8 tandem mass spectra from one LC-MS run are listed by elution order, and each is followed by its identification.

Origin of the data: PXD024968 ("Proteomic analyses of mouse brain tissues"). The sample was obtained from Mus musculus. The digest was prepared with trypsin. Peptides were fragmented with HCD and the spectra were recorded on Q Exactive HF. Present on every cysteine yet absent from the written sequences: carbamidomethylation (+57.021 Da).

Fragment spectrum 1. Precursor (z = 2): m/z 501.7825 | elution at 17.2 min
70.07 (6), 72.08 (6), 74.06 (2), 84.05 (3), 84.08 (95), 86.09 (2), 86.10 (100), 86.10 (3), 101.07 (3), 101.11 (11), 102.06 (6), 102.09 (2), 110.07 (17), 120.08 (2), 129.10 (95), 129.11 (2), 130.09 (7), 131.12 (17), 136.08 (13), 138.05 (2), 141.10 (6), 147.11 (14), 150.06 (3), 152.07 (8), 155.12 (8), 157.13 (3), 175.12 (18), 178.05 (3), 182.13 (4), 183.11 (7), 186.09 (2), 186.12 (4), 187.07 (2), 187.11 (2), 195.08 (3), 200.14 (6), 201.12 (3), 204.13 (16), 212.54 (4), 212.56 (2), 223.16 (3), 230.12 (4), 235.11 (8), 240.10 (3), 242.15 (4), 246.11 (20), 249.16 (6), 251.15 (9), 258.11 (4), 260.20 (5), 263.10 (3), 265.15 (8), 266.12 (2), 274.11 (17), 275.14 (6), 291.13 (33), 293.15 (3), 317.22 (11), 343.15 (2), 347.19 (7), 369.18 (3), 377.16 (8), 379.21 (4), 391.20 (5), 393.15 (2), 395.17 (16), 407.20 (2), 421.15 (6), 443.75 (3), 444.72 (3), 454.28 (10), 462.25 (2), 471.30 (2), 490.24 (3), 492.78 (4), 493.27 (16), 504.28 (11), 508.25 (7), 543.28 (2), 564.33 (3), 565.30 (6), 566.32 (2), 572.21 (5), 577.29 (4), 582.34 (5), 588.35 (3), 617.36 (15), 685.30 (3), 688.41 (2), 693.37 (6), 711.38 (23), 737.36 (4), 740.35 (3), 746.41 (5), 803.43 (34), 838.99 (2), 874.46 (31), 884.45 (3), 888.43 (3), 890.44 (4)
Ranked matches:
1) KAGEILSER | 0.99
Mods: none
Share of listed intensity explained: 41%
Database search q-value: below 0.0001
Protein match: Nebulin (Neb, A0A571BF58)
Precursor neutral mass: 1001.550 Da
Assigned peaks:
- 175.12: y1
- 391.20: y3
- 504.28: y4
- 617.36: y5
- 746.41: y6
- 803.43: y7
- 874.46: y8
- 200.14: b2
- 182.13: b2-H2O
- 183.11: b2-NH3
- 369.18: b4-NH3
- 101.11: a1
- 492.78: parent-H2O(2+)
- 493.27: parent-NH3(2+)
- 240.10: AGE-H2O internal
- 258.11: AGE internal
- 84.05: Imm-E-H2O
- 84.08: Imm-K-NH3
- 86.10: Imm-L/I
- 102.06: Imm-E
- 129.11: Imm-R

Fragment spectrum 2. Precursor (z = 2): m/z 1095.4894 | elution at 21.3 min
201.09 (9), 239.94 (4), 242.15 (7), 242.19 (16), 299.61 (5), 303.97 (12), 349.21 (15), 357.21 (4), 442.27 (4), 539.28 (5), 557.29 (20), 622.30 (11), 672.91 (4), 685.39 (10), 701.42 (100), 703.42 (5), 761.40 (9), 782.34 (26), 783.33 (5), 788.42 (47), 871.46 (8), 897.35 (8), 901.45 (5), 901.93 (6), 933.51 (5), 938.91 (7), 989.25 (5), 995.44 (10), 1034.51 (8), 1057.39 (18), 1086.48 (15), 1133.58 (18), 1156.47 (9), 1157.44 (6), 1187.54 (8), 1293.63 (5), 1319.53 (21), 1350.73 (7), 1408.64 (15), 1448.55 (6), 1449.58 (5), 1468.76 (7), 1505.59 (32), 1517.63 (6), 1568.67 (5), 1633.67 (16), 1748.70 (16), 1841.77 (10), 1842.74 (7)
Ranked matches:
1) AELKDKGEYVCDCGTDTTK | 0.99
Mods: only the fixed ones
Share of listed intensity explained: 57%
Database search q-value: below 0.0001
Protein match: Titin (Ttn, A2ASS6)
Precursor neutral mass: 2188.964 Da
Assigned peaks:
- 349.21: y3
- 622.30: y6
- 782.34: y7
- 897.35: y8
- 1057.39: y9
- 1156.47: y10
- 1319.53: y11
- 1448.55: y12
- 1505.59: y13
- 1633.67: y14
- 1748.70: y15
- 938.91: y16(2+)
- 995.44: y17(2+)
- 201.09: b2
- 442.27: b4
- 557.29: b5
- 685.39: b6
- 871.46: b8
- 1034.51: b9
- 1133.58: b10
- 1293.63: b11
- 1408.64: b12
- 1568.67: b13
- 1841.77: b16
- 539.28: b5-H2O
- 1086.48: parent-H2O(2+)
- 242.19: LK internal
- 357.21: LKD internal

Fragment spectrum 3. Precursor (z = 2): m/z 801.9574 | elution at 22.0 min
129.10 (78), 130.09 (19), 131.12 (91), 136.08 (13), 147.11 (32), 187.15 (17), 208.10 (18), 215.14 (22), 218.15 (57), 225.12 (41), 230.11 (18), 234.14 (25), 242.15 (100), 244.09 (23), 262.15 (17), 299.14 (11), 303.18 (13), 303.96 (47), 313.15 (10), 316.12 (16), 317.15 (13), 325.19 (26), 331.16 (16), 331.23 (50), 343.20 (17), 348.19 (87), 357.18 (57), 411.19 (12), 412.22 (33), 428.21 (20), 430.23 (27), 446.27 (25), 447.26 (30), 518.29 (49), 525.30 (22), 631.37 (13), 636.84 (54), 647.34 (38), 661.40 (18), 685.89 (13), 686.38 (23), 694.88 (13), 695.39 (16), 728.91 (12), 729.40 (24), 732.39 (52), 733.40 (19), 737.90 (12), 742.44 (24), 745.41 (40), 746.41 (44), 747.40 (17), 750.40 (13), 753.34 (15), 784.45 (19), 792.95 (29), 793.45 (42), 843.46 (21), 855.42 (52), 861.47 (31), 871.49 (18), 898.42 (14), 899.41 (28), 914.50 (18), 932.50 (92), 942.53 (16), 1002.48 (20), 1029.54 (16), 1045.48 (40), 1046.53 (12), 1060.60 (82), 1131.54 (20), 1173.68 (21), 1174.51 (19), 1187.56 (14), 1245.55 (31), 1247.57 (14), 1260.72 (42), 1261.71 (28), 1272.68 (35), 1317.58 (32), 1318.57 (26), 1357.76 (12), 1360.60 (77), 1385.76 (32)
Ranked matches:
1) ITQSLKAEASKDIAK | 0.99
Mods: none
Share of listed intensity explained: 46%
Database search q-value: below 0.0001
Protein match: Titin (Ttn, A2ASS6)
Precursor neutral mass: 1601.900 Da
Assigned peaks:
- 147.11: y1
- 218.15: y2
- 331.23: y3
- 446.27: y4
- 661.40: y6
- 861.47: y8
- 932.50: y9
- 1060.60: y10
- 1173.68: y11
- 1260.72: y12
- 694.88: y13(2+)
- 745.41: y14(2+)
- 215.14: b2
- 343.20: b3
- 430.23: b4
- 742.44: b7
- 871.49: b8
- 942.53: b9
- 1272.68: b12
- 636.84: b12(2+)
- 1385.76: b13
- 728.91: b14(2+)
- 129.10: y1-H2O
- 130.09: y1-NH3
- 843.46: y8-H2O
- 914.50: y9-H2O
- 685.89: y13-H2O(2+)
- 686.38: y13-NH3(2+)
- 325.19: b3-H2O
- 412.22: b4-H2O
- 525.30: b5-H2O
- 187.15: a2
- 792.95: parent-H2O(2+)
- 793.45: parent-NH3(2+)
- 230.11: TQ internal
- 299.14: TQS-H2O internal
- 317.15: TQS internal
- 331.16: SKD internal
- 695.39: y13(2+)+i

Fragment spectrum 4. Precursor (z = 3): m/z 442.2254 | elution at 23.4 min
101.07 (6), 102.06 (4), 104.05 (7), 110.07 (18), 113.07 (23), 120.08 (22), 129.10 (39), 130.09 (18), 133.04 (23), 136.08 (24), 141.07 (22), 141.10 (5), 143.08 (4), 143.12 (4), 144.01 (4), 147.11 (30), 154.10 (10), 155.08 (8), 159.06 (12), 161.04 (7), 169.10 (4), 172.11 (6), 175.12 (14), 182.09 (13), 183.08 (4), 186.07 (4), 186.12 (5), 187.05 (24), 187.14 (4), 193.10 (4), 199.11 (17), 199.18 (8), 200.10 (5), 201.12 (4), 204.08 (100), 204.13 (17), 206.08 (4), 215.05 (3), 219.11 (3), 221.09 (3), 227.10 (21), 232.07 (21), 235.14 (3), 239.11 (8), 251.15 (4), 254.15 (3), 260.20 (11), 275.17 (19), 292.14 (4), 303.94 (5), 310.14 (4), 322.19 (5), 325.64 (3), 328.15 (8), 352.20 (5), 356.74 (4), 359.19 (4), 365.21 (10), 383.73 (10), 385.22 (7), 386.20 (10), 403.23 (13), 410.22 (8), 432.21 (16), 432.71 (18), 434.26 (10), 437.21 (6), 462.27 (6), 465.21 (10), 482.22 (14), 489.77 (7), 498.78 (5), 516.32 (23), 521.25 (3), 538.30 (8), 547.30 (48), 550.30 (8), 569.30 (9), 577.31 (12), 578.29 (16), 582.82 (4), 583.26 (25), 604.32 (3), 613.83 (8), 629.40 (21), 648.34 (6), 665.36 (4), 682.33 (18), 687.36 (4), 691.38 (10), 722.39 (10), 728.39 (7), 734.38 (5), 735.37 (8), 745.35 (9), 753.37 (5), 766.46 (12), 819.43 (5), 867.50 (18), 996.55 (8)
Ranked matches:
1) CAPETHLIQAGK | 0.99
Mods: only the fixed ones
Share of listed intensity explained: 50%
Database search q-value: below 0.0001
Protein match: Ryanodine receptor 1 (Ryr1, E9PZQ0)
Precursor neutral mass: 1323.654 Da
Assigned peaks:
- 147.11: y1
- 204.13: y2
- 275.17: y3
- 403.23: y4
- 516.32: y5
- 629.40: y6
- 766.46: y7
- 383.73: y7(2+)
- 867.50: y8
- 434.26: y8(2+)
- 996.55: y9
- 498.78: y9(2+)
- 547.30: y10(2+)
- 365.21: y10(3+)
- 582.82: y11(2+)
- 232.07: b2
- 129.10: y1-H2O
- 130.09: y1-NH3
- 186.12: y2-H2O
- 385.22: y4-H2O
- 386.20: y4-NH3
- 489.77: y9-H2O(2+)
- 538.30: y10-H2O(2+)
- 133.04: a1
- 204.08: a2
- 310.14: PET-H2O internal
- 328.15: PET internal
- 352.20: THL internal
- 465.21: PETH internal
- 578.29: PETHL internal
- 691.38: PETHLI internal
- 101.07: Imm-Q
- 102.06: Imm-E
- 110.07: Imm-H
Likely co-fragmented peptide: QAVTCFR, charge 2, m/z 441.22; its peaks: y1 175.12, b2 200.10, y2 322.19, y3 482.22, y4 583.26, y5 682.33, y6 753.37

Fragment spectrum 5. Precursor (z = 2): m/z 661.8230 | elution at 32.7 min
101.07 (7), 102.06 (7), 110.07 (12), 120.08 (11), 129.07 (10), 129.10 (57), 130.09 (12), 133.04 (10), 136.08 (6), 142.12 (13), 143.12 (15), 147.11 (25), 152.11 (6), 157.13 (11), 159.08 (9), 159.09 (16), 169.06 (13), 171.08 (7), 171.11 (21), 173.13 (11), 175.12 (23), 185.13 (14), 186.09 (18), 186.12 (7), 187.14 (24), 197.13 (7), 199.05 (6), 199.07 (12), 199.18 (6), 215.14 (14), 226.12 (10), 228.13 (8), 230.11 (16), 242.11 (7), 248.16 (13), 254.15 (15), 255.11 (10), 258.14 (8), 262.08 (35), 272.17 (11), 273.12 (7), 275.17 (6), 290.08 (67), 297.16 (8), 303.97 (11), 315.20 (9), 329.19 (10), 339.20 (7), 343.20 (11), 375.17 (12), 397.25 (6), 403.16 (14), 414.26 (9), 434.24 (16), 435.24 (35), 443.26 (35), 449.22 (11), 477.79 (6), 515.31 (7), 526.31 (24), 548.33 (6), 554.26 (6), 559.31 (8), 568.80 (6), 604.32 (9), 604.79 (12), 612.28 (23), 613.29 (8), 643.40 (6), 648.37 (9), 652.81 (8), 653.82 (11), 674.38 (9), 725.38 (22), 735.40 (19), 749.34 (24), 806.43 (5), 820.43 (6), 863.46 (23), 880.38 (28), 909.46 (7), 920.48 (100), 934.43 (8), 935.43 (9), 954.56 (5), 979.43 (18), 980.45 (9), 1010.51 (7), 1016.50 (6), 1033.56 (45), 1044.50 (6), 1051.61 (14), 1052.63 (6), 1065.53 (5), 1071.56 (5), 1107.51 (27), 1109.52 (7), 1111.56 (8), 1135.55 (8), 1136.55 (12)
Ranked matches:
1) CEIGGASSSSIVR | 0.98
Mods: only the fixed ones
Share of listed intensity explained: 29%
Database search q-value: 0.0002
Protein match: Obscurin (Obscn, A2AAJ9)
Precursor neutral mass: 1321.631 Da
Assigned peaks:
- 175.12: y1
- 648.37: y6
- 735.40: y7
- 806.43: y8
- 863.46: y9
- 920.48: y10
- 1033.56: y11
- 290.08: b2
- 403.16: b3
- 133.04: a1
- 262.08: a2
- 375.17: a3
- 652.81: parent-H2O(2+)
- 186.09: GGA internal
- 228.13: IGG internal
- 273.12: GGAS internal
- 102.06: Imm-E
Likely co-fragmented peptide: LTGAVMHYGNMK, charge 2, m/z 661.32; its peaks: y1 147.11, b2 215.14, b4 343.20, y4 449.22, y5 612.28, y6 749.34, y7 880.38, b10 1044.50, y10 1107.51

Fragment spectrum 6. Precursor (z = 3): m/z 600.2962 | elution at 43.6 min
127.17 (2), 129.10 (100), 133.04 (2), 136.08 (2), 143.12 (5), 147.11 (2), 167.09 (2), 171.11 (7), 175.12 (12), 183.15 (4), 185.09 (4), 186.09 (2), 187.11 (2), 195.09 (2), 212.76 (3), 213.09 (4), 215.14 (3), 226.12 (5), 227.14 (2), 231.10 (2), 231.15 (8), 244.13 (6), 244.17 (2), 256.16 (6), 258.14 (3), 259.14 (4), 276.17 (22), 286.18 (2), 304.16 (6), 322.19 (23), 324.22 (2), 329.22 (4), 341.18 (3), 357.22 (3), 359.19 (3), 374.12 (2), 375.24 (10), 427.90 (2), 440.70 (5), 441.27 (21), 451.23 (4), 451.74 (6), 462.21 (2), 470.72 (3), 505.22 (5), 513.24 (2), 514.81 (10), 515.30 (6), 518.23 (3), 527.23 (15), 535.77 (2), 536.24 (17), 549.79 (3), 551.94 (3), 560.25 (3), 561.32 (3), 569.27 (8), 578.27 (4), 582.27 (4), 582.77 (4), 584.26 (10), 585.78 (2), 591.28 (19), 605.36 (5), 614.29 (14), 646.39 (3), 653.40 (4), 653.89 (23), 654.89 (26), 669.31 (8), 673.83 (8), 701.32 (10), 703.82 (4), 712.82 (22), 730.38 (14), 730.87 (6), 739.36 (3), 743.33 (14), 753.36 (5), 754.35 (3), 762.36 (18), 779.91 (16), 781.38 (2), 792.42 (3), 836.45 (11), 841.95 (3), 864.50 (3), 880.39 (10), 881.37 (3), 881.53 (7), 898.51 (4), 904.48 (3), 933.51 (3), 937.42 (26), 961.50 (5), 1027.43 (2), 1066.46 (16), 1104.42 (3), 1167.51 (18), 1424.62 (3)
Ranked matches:
1) FKVSGLTEGHEYEFR | 0.99
Mods: none
Share of listed intensity explained: 36%
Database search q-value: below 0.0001
Protein match: Titin (Ttn, A2ASS6)
Precursor neutral mass: 1797.867 Da
Assigned peaks:
- 175.12: y1
- 322.19: y2
- 451.23: y3
- 226.12: y3(2+)
- 614.29: y4
- 743.33: y5
- 880.39: y6
- 440.70: y6(2+)
- 937.42: y7
- 1066.46: y8
- 1167.51: y9
- 584.26: y9(2+)
- 669.31: y11(2+)
- 1424.62: y12
- 712.82: y12(2+)
- 762.36: y13(2+)
- 276.17: b2
- 375.24: b3
- 739.36: b13(2+)
- 703.82: y12-H2O(2+)
- 753.36: y13-H2O(2+)
- 259.14: b2-NH3
- 357.22: b3-H2O
- 451.74: b9-NH3(2+)
- 244.13: VSG internal
- 258.14: SGL internal
- 359.19: SGLT internal
- 136.08: Imm-Y

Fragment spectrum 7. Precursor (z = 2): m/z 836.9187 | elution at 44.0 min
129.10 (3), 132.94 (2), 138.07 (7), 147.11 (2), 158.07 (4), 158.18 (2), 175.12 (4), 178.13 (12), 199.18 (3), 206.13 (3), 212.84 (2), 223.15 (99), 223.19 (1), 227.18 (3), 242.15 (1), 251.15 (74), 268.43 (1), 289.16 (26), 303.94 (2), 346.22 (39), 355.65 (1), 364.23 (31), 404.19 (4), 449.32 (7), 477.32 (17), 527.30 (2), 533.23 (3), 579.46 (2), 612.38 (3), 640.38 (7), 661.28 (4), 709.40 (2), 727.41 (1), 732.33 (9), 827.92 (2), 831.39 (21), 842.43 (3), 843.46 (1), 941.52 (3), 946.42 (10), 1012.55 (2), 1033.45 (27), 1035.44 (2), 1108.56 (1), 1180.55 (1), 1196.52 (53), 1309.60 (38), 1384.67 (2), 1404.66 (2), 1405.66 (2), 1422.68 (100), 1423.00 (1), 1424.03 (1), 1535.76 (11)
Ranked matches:
1) HILIYSDVAQEDGGR | 0.99
Mods: none
Share of listed intensity explained: 91%
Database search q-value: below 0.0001
Protein match: Myosin-binding protein C, fast-type (Mybpc2, Q5XKE0)
Precursor neutral mass: 1671.823 Da
Assigned peaks:
- 175.12: y1
- 289.16: y3
- 404.19: y4
- 533.23: y5
- 661.28: y6
- 732.33: y7
- 831.39: y8
- 946.42: y9
- 1033.45: y10
- 1196.52: y11
- 1309.60: y12
- 1422.68: y13
- 1535.76: y14
- 251.15: b2
- 364.23: b3
- 477.32: b4
- 640.38: b5
- 727.41: b6
- 842.43: b7
- 1012.55: b9
- 1384.67: b12
- 1405.66: y13-NH3
- 346.22: b3-H2O
- 709.40: b6-H2O
- 223.15: a2
- 449.32: a4
- 612.38: a5
- 827.92: parent-H2O(2+)
- 199.18: IL-CO internal
- 227.18: IL internal

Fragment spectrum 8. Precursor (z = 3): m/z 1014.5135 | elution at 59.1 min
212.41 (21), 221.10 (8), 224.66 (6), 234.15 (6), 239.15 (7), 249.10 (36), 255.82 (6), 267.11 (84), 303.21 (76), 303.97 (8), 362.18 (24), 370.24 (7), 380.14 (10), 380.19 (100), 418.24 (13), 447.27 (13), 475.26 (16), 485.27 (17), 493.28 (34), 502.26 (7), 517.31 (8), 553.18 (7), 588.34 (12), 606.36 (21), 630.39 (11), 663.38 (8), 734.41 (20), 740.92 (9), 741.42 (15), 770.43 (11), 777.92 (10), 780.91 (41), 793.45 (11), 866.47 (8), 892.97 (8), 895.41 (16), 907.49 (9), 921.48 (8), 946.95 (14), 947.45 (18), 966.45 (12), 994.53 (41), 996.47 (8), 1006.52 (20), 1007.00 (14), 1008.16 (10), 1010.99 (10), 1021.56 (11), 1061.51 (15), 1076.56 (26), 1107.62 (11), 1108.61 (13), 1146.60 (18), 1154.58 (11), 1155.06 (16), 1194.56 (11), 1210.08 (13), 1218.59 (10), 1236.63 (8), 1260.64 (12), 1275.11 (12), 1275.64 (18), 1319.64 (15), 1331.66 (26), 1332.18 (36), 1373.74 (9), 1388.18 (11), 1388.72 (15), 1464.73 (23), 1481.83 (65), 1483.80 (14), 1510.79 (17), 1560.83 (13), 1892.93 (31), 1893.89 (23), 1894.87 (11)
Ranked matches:
1) EHIIIQWTKPESDGGNEISNYLVDKR | 0.99
Mods: none
Share of listed intensity explained: 51%
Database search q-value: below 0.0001
Protein match: Titin (Ttn, A2ASS6)
Precursor neutral mass: 3040.519 Da
Assigned peaks:
- 303.21: y2
- 418.24: y3
- 517.31: y4
- 630.39: y5
- 793.45: y6
- 907.49: y7
- 994.53: y8
- 1107.62: y9
- 1236.63: y10
- 1464.73: y13
- 1892.93: y17
- 946.95: y17(2+)
- 1010.99: y18(2+)
- 1061.51: y19(2+)
- 1154.58: y20(2+)
- 1218.59: y21(2+)
- 1275.11: y22(2+)
- 1331.66: y23(2+)
- 267.11: b2
- 380.19: b3
- 493.28: b4
- 606.36: b5
- 734.41: b6
- 1021.56: b8
- 1210.08: y21-NH3(2+)
- 249.10: b2-H2O
- 362.18: b3-H2O
- 475.26: b4-H2O
- 588.34: b5-H2O